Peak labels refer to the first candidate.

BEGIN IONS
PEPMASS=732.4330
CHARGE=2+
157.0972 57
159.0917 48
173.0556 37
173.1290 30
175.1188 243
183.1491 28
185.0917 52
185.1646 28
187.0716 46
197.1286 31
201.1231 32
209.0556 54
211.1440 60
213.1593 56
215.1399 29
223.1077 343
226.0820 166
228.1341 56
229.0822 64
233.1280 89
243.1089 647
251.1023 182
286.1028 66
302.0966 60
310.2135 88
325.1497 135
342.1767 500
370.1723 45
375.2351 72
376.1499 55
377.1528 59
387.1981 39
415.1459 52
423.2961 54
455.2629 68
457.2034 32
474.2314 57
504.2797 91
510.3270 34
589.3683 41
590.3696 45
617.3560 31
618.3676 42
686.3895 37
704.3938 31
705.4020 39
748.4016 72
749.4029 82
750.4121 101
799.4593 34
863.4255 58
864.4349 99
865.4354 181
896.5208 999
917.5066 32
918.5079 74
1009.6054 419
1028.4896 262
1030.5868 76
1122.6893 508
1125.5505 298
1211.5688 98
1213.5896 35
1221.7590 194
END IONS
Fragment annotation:
175.1188: y1 +R
387.1981: y3 +PD
474.2314: y4 +S
686.3895: y6 +VL
896.5208: y8 +PL
1009.6054: y9 +I
1122.6893: y10 +I
1221.7590: y11 +V
243.1089: b2 +NQ
342.1767: b3 +V
455.2629: b4 +I
370.1723: y3-NH3
457.2034: y4-NH3
226.0820: b2-NH3
325.1497: b3-NH3
157.0972: SP-CO internal
173.1290: LS-CO internal
183.1491: IP-CO internal
185.0917: SP internal
185.1646: VI-CO internal
201.1231: LS internal
211.1440: IP internal
213.1593: VI internal
228.1341: QV internal
310.2135: PLV internal
423.2961: VIIP internal
510.3270: PLVLS internal
Potential peptides:
1. NQVIIPLVLSPDR (99%)
Modifications: none
Monoisotopic mass: 1462.8508 Da
Matched intensity: 60%
Bonds covered: 8 of 12
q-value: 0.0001
From protein: Mediator of RNA polymerase II transcription subunit 8 (MED8, Q96G25)
Protein positions: 73-85
Taxon: Homo sapiens
Measured neutral mass: 1462.851 Da
Order taken from the database: N1-Q2, P6-L7, V8-L9, P11-D12

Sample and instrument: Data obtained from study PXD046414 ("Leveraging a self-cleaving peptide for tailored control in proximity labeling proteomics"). Species sampled: Homo sapiens. Experimental condition: material: cells; extract: streptavidin pull-down of biotinylated proteins. Digested with trypsin. Instrument of acquisition: Q Exactive HF. The peak lists were processed by MaxQuant, which moves fragments of known charge to their 1+ m/z.